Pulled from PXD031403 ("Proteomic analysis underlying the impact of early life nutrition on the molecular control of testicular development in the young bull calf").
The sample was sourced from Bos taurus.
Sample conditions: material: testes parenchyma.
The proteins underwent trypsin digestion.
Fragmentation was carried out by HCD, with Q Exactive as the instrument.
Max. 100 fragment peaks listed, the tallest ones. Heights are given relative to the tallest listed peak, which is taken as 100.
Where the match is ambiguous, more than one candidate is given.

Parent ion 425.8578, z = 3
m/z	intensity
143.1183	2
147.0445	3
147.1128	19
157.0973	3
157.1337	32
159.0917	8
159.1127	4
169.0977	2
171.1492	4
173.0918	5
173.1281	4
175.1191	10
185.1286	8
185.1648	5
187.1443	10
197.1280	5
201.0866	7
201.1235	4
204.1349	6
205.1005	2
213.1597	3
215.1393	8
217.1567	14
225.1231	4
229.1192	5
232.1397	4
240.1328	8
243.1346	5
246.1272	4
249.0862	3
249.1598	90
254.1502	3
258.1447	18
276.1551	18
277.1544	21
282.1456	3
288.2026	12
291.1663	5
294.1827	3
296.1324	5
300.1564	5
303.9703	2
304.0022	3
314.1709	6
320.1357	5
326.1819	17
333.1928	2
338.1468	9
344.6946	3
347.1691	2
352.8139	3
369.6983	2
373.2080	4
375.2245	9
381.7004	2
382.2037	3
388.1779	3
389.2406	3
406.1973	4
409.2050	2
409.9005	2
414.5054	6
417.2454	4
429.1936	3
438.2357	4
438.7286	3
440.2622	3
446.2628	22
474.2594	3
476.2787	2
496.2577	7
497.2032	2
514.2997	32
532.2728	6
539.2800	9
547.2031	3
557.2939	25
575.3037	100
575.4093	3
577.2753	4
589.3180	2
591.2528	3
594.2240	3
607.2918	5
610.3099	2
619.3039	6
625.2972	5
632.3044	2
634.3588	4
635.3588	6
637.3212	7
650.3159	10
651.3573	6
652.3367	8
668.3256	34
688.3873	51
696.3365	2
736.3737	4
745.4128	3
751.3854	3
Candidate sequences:
1) NPAHC(cam)AEYWK | highly likely
Modifications: carbamidomethylation on C5
Elemental formula: C57H78N16O16S
Calculated mass: 1274.5502 Da
Mass error: +1.0 ppm
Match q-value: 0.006
Identified fragments: 147.1128 = y1, 159.0917 = imm. W, 333.1928 = y2, 496.2577 = y3, 607.2918 = y4-H2O, 625.2972 = y4, 696.3365 = y5